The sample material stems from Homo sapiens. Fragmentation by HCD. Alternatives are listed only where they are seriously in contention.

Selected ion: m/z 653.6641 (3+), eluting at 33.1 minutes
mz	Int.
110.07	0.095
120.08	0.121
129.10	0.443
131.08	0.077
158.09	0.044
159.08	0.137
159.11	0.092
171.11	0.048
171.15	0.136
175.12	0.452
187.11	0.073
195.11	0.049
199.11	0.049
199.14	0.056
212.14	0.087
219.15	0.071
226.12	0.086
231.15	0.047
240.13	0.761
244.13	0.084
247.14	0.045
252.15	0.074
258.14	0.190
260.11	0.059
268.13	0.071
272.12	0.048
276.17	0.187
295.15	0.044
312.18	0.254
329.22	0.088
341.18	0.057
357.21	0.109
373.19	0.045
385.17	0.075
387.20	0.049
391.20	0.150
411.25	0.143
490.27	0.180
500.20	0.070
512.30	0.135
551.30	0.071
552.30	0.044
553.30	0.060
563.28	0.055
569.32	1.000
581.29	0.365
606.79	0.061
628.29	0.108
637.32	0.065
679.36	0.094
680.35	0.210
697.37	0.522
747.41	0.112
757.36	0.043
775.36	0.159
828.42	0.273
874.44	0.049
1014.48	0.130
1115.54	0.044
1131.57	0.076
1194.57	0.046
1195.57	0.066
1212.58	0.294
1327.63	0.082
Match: ASVVFKDPTGEMQGTVHR - firm, 99%
Calculated monoisotopic mass: 1957.9680 Da
Error: +1.3 ppm
Intensity explained: 77%
Protein: Homologous recombination OB-fold protein (HROB, Q8N3J3)
Location: 512-529
Species: Homo sapiens
Neutral mass: 1957.970 Da
Ion assignments: 110.07 -> immonium H; 120.08 -> immonium F; 131.08 -> a2; 158.09 -> y1-NH3; 159.08 -> b2; 159.11 -> SV-CO internal; 171.11 -> PT-CO internal; 171.15 -> VV-CO internal; 175.12 -> y1; 187.11 -> SV internal; 199.11 -> PT internal; 199.14 -> VV internal; 219.15 -> VF-CO internal; 240.13 -> b3-H2O; 244.13 -> KD internal; 247.14 -> VF internal; 258.14 -> b3; 260.11 -> MQ internal; 276.17 -> FK internal; 295.15 -> y2-NH3; 312.18 -> y2; 329.22 -> a4; 341.18 -> KDP internal; 357.21 -> b4; 385.17 -> PTGE internal; 391.20 -> FKD internal; 411.25 -> y3; 490.27 -> VFKD internal; 512.30 -> y4; 551.30 -> y5-H2O; 569.32 -> y5; 606.79 -> y11^2; 679.36 -> y6-H2O; 680.35 -> y6-NH3; 697.37 -> y6; 747.41 -> b7; 828.42 -> y7; 1014.48 -> y9; 1115.54 -> y10; 1131.57 -> b11; 1194.57 -> y11-H2O; 1195.57 -> y11-H2O+i; 1212.58 -> y11